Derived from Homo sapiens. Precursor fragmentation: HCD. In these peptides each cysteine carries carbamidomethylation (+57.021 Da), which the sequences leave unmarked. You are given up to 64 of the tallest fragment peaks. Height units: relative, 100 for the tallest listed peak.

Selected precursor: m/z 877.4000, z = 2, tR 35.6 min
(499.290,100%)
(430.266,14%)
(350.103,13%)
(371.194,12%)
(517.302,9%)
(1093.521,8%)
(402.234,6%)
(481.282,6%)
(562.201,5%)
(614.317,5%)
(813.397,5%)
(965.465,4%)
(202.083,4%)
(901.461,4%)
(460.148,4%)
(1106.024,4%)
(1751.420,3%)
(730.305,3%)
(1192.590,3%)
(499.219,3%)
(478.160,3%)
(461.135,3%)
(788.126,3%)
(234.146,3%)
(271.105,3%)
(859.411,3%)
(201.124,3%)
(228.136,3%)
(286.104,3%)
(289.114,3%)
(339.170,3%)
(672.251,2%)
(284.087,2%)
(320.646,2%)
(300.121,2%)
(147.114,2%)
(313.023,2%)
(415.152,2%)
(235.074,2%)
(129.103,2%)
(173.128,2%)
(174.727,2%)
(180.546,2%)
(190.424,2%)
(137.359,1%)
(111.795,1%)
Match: DSTEEVQSM[+15.9949]DVSPVSK (prob. 90%)
Error: +7.4 ppm | Backbone bonds with an ion: 7 of 15 | Protein's organism: Homo sapiens | Neutral mass: 1752.785 Da | Order taken from the database: D1-E5, S8-V11, P13-V14
Annotation: y5-H2O (499.29), y4 (430.27), int. SM[+15.9949]D (350.10), int. SPVS (371.19), y5 (517.30), y10 (1093.52), b5 (562.20), y9 (965.47), y9-CH4SO (901.46), y11 (1192.59), int. QSM[+15.9949]D (478.16), y2 (234.15), int. VQ (228.14), b3-H2O (286.10), y1 (147.11), b4-H2O (415.15), int. SM[+15.9949] (235.07), y1-H2O (129.10)